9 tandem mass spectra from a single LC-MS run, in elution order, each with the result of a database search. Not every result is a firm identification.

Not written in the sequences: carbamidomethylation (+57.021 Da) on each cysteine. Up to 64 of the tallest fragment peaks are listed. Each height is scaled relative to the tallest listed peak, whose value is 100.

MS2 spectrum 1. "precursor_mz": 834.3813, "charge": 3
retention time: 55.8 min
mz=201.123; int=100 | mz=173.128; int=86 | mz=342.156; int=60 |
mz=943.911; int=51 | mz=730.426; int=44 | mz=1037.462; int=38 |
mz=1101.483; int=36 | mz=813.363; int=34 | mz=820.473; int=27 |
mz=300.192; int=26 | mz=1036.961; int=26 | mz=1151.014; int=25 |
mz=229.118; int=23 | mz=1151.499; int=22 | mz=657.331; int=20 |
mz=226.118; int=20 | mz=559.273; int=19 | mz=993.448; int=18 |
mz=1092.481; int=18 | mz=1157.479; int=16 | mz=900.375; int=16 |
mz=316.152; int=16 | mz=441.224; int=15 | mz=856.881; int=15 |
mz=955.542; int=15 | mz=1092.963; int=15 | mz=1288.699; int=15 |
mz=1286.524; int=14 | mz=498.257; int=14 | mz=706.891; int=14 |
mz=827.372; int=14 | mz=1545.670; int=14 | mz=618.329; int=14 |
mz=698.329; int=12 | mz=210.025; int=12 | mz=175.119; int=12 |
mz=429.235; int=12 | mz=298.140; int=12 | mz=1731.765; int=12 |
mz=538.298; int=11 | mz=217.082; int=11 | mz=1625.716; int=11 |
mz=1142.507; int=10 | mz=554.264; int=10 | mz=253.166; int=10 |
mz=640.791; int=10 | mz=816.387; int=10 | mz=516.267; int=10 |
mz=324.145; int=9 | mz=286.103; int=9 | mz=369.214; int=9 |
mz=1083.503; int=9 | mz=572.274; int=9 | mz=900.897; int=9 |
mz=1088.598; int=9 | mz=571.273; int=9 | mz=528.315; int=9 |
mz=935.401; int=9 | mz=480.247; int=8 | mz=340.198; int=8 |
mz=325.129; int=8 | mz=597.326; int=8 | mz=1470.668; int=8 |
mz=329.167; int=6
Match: SLVESVSSSPNKESNEEEQVWH
How sure: confident, 99%
Chemical formula: C105H161N29O42
Bond coverage: 13 of 21
Fragment matches: 173.13 is a2, 201.12 is b2, 217.08 is int. ES, 229.12 is int. VE, 298.14 is int. VES-H2O, 300.19 is b3, 316.15 is int. VES, 324.15 is y2-H2O, 340.20 is int. PNK, 342.16 is y2, 429.24 is b4, 441.22 is y3, 498.26 is b5-H2O, 516.27 is b5, 597.33 is b6-H2O, 698.33 is y5, 813.36 is y13++, 827.37 is y6, 856.88 is y14++, 935.40 is y16-NH3++, 943.91 is y16++, 993.45 is y17++, 1036.96 is y18++, 1037.46 is y18++ isotope, 1092.48 is y19-H2O++, 1092.96 is y19-NH3++, 1101.48 is y19++, 1142.51 is y20-NH3++, 1151.01 is y20++, 1157.48 is y9, 1286.52 is y10, 1625.72 is y13

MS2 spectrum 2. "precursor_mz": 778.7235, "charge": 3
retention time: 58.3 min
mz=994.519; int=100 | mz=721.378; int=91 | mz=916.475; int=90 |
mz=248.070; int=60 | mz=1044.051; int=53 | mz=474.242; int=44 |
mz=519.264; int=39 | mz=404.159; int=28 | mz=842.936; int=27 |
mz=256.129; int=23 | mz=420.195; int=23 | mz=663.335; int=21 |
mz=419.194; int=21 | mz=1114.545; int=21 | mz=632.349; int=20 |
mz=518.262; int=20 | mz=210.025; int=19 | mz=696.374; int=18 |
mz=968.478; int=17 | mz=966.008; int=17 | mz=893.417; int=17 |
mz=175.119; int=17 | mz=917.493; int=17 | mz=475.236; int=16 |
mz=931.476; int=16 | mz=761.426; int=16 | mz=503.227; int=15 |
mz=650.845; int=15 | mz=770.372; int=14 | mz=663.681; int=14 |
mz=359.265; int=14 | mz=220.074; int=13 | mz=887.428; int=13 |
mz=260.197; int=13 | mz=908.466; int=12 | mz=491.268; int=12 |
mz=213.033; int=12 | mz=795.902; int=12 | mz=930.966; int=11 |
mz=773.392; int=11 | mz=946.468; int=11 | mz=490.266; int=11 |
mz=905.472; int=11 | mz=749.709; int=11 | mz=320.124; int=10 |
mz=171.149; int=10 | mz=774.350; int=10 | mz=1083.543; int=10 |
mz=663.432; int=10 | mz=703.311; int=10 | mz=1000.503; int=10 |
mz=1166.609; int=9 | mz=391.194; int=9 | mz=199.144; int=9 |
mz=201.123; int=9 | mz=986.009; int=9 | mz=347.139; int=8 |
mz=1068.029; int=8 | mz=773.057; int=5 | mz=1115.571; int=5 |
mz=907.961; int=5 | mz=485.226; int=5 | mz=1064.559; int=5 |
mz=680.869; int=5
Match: SCVGVFKN(deam)GRVEIIANDQGNR
How sure: confident, 99%
Chemical formula: C97H160N32O33S
Bond coverage: 12 of 20
Fragment matches: 175.12 is y1, 220.07 is a2, 248.07 is b2, 347.14 is b3, 391.19 is int. FKN(deam), 404.16 is b4, 474.24 is y4, 475.24 is a5, 490.27 is int. VFKN(deam), 503.23 is b5, 696.37 is y19+++, 703.31 is y6, 721.38 is y13++, 749.71 is y20+++, 770.37 is y14-NH3++, 774.35 is y7, 842.94 is y15++, 887.43 is y8, 893.42 is b8, 907.96 is y16-NH3++, 916.48 is y16++, 930.97 is b17++, 931.48 is b17++ isotope, 966.01 is y17++, 994.52 is y18++, 1044.05 is y19++

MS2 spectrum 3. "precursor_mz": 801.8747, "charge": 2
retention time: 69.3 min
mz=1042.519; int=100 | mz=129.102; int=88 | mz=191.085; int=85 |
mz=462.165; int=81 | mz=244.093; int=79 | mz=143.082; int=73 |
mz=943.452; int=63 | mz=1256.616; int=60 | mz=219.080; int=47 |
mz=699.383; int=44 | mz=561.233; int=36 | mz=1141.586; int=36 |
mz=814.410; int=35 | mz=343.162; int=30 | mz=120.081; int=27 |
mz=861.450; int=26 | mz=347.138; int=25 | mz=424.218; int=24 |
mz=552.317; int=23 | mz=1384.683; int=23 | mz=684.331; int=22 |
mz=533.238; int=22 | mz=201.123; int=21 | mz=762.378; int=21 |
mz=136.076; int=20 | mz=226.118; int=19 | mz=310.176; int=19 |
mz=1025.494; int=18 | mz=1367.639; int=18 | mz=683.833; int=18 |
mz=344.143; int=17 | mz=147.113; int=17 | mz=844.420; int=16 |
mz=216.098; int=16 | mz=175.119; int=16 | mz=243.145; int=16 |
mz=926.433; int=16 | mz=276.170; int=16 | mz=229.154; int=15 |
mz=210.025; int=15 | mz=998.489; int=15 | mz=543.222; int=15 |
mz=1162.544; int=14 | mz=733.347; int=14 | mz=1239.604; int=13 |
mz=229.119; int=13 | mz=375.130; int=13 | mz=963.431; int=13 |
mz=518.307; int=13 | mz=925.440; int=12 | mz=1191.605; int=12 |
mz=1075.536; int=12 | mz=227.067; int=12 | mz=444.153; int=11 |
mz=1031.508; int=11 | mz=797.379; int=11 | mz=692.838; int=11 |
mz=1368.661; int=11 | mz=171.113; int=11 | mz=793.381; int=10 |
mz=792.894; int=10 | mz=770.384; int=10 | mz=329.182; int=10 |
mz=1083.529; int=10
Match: SMQDVVEDFKNKY
How sure: confident, 99%
Chemical formula: C70H107N17O24S
Bond coverage: 10 of 12
Fragment matches: 120.08 is imm(F), 136.08 is imm(Y), 191.09 is a2, 201.12 is int. VE-CO, 216.10 is int. QD-CO, 219.08 is b2, 229.12 is int. VE, 243.15 is int. KN, 244.09 is int. QD, 276.17 is int. FK, 310.18 is y2, 343.16 is int. QDV, 344.14 is int. VED, 347.14 is b3, 424.22 is y3, 444.15 is b4-H2O, 462.17 is b4, 518.31 is int. FKNK, 533.24 is a5, 543.22 is b5-H2O, 552.32 is y4, 561.23 is b5, 683.83 is y11-H2O++, 684.33 is y11-NH3++, 692.84 is y11++, 699.38 is y5, 797.38 is y6-NH3, 814.41 is y6, 925.44 is y7-H2O, 926.43 is y7-NH3, 943.45 is y7, 1025.49 is y8-NH3, 1042.52 is y8, 1141.59 is y9, 1256.62 is y10, 1367.64 is y11-NH3, 1384.68 is y11

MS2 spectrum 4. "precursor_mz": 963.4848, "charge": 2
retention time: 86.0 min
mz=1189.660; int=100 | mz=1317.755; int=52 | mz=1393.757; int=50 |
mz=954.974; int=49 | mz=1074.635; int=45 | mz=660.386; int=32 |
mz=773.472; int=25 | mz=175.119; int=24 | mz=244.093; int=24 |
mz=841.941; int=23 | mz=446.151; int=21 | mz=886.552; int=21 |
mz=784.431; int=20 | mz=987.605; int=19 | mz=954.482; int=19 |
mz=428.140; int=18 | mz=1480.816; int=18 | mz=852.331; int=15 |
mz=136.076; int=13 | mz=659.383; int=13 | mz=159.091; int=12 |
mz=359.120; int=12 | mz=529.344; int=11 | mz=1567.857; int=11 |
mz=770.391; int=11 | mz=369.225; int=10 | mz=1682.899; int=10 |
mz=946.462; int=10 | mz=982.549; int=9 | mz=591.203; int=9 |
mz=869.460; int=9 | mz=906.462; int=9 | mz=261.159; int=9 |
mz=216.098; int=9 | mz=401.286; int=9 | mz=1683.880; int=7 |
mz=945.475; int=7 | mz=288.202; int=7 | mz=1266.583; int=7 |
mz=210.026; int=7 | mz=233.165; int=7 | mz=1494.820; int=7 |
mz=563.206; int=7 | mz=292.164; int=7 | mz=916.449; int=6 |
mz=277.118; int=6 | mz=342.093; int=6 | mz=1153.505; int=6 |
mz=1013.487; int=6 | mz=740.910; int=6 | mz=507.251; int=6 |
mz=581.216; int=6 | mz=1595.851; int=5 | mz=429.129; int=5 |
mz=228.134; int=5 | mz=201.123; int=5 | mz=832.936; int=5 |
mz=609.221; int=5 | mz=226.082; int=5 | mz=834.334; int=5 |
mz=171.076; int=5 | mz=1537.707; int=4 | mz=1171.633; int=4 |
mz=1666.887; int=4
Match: NEDSYKDSTLIMQLLR
How sure: confident, 99%
Chemical formula: C82H136N22O29S
Bond coverage: 15 of 15
Fragment matches: 136.08 is imm(Y), 175.12 is y1, 216.10 is a2, 226.08 is b2-H2O, 244.09 is b2, 288.20 is y2, 292.16 is int. YK, 342.09 is b3-NH3, 359.12 is b3, 401.29 is y3, 428.14 is b4-H2O, 429.13 is b4-NH3, 446.15 is b4, 529.34 is y4, 581.22 is a5, 591.20 is b5-H2O, 609.22 is b5, 659.38 is y11++, 660.39 is y5, 740.91 is y12++, 773.47 is y6, 784.43 is y13++, 832.94 is y14-H2O++, 834.33 is b7-H2O, 841.94 is y14++, 852.33 is b7, 886.55 is y7, 906.46 is y15++, 954.48 is precursor-H2O++, 954.97 is precursor-NH3++, 987.61 is y8, 1074.64 is y9, 1153.51 is b10, 1189.66 is y10, 1266.58 is b11, 1317.76 is y11, 1480.82 is y12, 1567.86 is y13

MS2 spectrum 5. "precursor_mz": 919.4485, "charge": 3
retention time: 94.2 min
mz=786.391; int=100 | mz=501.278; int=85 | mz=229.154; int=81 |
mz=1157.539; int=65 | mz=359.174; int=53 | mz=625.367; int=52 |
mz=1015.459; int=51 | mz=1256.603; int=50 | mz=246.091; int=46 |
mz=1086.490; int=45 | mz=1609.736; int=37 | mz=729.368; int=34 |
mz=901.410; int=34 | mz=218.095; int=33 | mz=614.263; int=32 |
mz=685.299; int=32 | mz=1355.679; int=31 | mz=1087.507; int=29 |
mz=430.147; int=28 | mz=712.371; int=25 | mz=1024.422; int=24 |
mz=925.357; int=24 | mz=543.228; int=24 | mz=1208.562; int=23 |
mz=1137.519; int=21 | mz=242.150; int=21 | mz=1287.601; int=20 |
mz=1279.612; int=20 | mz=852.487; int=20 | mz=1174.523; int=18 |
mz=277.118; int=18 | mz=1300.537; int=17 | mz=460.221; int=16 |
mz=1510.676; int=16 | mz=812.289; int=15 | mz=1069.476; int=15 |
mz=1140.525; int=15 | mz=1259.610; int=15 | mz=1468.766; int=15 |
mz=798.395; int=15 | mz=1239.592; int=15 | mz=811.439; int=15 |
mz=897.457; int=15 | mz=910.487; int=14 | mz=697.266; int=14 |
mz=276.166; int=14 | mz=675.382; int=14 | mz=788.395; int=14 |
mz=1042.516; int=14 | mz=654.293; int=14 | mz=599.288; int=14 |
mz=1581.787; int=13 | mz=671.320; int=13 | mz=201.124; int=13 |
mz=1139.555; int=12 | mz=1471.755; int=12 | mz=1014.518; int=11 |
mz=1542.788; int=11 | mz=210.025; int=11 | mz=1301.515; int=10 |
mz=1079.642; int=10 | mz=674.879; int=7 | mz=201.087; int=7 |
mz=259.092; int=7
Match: (ac)-M(ox)ITGTAPLDGCILVVAANDGPMPQTR
How sure: fairly confident, 90%
Chemical formula: C116H194N32O39S3
Bond coverage: 11 of 25
Fragment matches: 242.15 is int. VAA, 276.17 is y2, 501.28 is y4, 729.37 is y6, 786.39 is y7, 901.41 is y8, 1015.46 is b10, 1069.48 is y10-NH3, 1086.49 is y10, 1139.56 is y22-H2O++, 1140.53 is y11-NH3, 1157.54 is y11, 1239.59 is y12-NH3, 1256.60 is y12, 1355.68 is y13, 1468.77 is y14, 1581.79 is b15-H2O

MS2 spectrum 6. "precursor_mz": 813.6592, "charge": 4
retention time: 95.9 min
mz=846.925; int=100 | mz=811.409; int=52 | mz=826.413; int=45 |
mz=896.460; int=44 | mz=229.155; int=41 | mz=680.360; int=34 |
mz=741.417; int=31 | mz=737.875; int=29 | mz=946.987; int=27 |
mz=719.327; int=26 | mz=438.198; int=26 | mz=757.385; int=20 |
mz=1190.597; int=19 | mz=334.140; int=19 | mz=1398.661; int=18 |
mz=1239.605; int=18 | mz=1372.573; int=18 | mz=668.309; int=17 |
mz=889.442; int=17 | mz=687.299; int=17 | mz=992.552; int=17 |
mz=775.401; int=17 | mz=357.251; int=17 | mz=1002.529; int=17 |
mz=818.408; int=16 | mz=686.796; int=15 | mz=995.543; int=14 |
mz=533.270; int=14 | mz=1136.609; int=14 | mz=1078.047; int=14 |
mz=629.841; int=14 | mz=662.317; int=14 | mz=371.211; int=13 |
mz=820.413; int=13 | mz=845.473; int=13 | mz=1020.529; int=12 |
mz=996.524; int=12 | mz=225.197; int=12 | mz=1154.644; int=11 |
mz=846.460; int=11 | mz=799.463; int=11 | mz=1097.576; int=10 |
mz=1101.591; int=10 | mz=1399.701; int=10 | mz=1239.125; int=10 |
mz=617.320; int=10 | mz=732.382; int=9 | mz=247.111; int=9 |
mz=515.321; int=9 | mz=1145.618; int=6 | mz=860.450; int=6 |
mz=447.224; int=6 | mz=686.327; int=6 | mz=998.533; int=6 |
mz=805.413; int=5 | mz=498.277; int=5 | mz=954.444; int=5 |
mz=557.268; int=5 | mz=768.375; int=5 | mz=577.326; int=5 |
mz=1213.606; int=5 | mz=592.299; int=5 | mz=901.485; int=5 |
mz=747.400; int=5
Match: FGEIGLGTPPQN(deam)FTVAFDTGSSNLWVPSRR
How sure: leaning, 70%
Other candidates: FGEIGLGTPPQ(deam)NFTVAFDTGSSNLWVPSRR (doubtful, 15%)
The doubt is over which residue is modified.
Fragment matches (best match): 334.14 is b3, 438.20 is int. PPQN(deam), 447.22 is b4, 498.28 is y4-NH3, 617.32 is b6, 629.84 is y11++, 680.36 is y12++, 737.88 is y13++, 747.40 is a8, 757.39 is b8-H2O, 775.40 is b8, 811.41 is y14++, 826.41 is y22+++, 846.93 is y15++, 896.46 is y16++, 946.99 is y17++, 1020.53 is y18++, 1078.05 is y19++, 1097.58 is b11, 1190.60 is y21++, 1239.13 is y22++

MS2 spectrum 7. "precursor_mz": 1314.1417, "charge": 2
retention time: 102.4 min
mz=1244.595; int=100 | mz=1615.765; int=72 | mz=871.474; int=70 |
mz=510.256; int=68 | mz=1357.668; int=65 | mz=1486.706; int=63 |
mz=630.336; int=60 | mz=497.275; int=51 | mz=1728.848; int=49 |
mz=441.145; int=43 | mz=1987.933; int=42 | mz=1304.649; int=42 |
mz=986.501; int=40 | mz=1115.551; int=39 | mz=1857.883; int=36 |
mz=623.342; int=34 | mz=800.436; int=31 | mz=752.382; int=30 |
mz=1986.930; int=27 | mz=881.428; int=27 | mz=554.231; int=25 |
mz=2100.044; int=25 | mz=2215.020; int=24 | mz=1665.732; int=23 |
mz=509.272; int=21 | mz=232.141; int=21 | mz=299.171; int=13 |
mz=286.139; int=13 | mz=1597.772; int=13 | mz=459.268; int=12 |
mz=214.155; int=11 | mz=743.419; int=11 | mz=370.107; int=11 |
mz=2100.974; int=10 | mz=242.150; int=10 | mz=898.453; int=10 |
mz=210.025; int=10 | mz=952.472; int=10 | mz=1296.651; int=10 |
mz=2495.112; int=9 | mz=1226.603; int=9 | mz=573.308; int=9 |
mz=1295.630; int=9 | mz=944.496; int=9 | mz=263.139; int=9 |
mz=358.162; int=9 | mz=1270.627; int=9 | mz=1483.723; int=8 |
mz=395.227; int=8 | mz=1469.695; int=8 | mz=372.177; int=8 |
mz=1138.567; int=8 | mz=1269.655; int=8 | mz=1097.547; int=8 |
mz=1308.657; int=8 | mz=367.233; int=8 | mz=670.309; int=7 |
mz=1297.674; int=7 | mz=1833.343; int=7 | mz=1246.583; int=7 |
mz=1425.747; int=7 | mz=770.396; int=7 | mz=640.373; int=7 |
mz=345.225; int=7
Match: QLGLDIEELEEIEEDAGLGNGGLGR isolated at M+1
How sure: fairly confident, 90%
Chemical formula: C110H180N30O44
Bond coverage: 21 of 24
Fragment matches: 214.16 is a2, 232.14 is y2, 242.15 is b2, 286.14 is int. GLD, 299.17 is b3, 345.23 is y3, 358.16 is int. DIE, 372.18 is int. IEE, 395.23 is b4-NH3, 459.27 is y5, 509.27 is b5-H2O, 510.26 is b5-NH3, 573.31 is y6, 623.34 is b6-NH3, 630.34 is y7, 640.37 is b6, 743.42 is y8, 752.38 is b7-NH3, 800.44 is y9, 871.47 is y10, 881.43 is b8-NH3, 898.45 is b8, 986.50 is y11, 1097.55 is y12-H2O, 1115.55 is y12, 1244.60 is y13, 1304.65 is precursor-H2O++, 1357.67 is y14, 1469.70 is y15-NH3, 1486.71 is y15, 1597.77 is y16-H2O, 1615.77 is y16, 1728.85 is y17, 1857.88 is y18, 1986.93 is y19, 1987.93 is y19 isotope, 2100.04 is y20, 2215.02 is y21

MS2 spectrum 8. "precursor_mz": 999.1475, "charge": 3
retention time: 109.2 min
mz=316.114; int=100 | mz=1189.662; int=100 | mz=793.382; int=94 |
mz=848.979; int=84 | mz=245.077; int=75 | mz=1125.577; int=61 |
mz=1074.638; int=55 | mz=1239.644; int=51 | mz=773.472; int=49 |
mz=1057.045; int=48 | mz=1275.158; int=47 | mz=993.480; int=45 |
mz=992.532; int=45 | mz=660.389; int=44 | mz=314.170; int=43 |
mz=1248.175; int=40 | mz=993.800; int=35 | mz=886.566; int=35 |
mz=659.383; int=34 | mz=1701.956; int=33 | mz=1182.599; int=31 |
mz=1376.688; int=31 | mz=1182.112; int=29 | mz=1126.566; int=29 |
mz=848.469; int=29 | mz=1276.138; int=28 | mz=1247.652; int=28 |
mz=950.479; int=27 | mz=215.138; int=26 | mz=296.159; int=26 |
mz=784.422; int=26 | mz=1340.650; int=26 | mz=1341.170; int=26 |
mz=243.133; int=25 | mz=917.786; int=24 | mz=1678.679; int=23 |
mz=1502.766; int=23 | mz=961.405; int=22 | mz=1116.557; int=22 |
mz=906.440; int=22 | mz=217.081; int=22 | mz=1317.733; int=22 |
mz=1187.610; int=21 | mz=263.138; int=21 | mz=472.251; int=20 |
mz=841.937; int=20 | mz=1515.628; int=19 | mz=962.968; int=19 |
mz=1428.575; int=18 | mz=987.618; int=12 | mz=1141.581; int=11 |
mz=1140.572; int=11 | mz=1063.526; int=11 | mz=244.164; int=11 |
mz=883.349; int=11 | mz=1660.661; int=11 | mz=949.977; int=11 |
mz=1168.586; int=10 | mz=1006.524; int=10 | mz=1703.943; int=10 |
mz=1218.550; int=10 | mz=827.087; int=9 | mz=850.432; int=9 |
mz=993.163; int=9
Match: DEAMADLHTLSEDSYKDSTLIMQLLR
How sure: confident, 99%
Chemical formula: C127H207N33O46S2
Bond coverage: 19 of 25
Fragment matches: 215.14 is int. TL, 217.08 is a2, 245.08 is b2, 316.11 is b3, 659.38 is y11++, 660.39 is y5, 773.47 is y6, 784.42 is y13++, 841.94 is y14++, 883.35 is b8, 886.57 is y7, 949.98 is y16++, 961.41 is b17++, 987.62 is y8, 993.16 is precursor-H2O+++, 993.48 is precursor-NH3+++, 1006.52 is y17++, 1057.05 is y18++, 1074.64 is y9, 1116.56 is y19-H2O++, 1125.58 is y19++, 1182.11 is y20++, 1189.66 is y10, 1239.64 is y21++, 1275.16 is y22++, 1317.73 is y11, 1340.65 is y23++, 1428.58 is b13, 1515.63 is b14, 1660.66 is b15-H2O, 1678.68 is b15

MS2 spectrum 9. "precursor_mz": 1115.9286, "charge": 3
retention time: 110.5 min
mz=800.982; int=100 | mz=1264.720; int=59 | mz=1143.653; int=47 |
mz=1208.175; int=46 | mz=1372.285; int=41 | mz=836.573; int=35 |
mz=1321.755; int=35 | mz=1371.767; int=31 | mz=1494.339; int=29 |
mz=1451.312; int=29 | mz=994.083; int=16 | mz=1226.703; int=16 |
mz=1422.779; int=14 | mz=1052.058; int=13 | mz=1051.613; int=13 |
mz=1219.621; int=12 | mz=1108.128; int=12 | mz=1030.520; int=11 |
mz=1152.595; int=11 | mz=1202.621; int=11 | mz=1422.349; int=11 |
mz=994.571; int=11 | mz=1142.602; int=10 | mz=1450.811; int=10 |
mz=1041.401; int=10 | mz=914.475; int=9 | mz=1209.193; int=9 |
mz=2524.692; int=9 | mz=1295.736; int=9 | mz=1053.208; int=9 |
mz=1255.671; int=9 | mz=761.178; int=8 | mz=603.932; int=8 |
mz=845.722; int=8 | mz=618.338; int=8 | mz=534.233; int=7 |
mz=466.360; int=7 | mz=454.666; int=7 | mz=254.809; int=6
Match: DGN(deam)ASGTTLLEALDCILPPTRPTDKPLRLPL
How sure: leaning, 75%
Other candidates: DGNASGTTLLEALDCILPPTRPTDKPLRLPL isolated at M+1 (doubtful, 15%)
The 1 Da shift has two readings: isotope or deamidation.
Fragment matches (best match): 800.98 is y14++, 836.57 is y7, 994.08 is y17++, 1108.13 is y19++, 1143.65 is y20++, 1208.18 is y21++, 1264.72 is y22++, 1450.81 is y26++, 1451.31 is y26++ isotope, 1494.34 is y27++

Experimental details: The biological material was derived from Homo sapiens. Sample conditions: material: lung tissue; clinical group: lung adenocarcinoma tumor; method: nanoLC-MS/MS, Q Exactive Plus, data-dependent, label-free. Fragmentation type: HCD.